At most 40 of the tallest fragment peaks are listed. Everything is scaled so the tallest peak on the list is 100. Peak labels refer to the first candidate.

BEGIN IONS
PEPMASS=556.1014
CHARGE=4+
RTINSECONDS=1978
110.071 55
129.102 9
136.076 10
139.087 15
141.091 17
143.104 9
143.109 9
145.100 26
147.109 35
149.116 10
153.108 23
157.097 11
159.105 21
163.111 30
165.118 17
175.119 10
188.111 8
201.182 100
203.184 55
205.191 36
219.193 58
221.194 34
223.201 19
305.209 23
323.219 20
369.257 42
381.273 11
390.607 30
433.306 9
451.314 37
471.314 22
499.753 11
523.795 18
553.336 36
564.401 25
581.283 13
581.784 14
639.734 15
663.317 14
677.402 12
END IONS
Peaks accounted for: 451.314 = y1 +K(+304.21) | 564.401 = y2 +L | 369.257 = b1++ +(+304.21)-K(+304.21) | 390.607 = b2+++ +K(+304.21) | 471.314 = b4+++ +LE | 553.336 = b6+++ +MD | 433.306 = y1-H2O | 305.209 = intact tag
Match: (+304.21)-K(+304.21)K(+304.21)LEMDLK(+304.21) [55%]; (+304.21)-K(+304.21)K(+304.21)MEIDLK(+304.21) [40%]
Different peptides fit this precursor.
Neutral mass: 2220.376 Da

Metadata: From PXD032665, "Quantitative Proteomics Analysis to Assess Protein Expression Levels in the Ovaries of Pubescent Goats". The origin of the sample is Capra hircus. The sample: strain: Anhui white goat; material: ovary; itraq mix: prepubertal and pubertal ovaries. Protein digestion was performed with trypsin. The mass spectrometer was Q Exactive HF.